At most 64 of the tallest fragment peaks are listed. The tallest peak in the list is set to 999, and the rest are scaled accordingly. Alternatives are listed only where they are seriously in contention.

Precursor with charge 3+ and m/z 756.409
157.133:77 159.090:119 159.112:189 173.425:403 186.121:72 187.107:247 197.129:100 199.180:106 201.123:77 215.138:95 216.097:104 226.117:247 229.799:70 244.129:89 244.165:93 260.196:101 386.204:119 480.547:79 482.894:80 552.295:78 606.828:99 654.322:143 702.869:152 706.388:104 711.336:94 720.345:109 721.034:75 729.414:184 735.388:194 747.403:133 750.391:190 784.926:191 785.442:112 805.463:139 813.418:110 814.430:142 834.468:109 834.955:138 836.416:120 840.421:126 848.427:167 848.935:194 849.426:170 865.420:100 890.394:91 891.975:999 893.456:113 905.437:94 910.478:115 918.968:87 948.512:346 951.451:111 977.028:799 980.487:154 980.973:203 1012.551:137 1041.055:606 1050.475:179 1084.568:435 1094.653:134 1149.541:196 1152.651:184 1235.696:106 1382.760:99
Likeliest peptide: unknown

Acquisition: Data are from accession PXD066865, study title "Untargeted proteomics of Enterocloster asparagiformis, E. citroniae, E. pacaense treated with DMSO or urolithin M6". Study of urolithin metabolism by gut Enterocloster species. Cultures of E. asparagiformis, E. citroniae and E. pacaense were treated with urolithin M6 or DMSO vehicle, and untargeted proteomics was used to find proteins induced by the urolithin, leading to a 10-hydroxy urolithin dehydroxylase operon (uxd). The sample: material: cell lysate; treatment: vehicle (DMSO); time: 4 h. The proteins had been digested by trypsin. MS used: Orbitrap Fusion.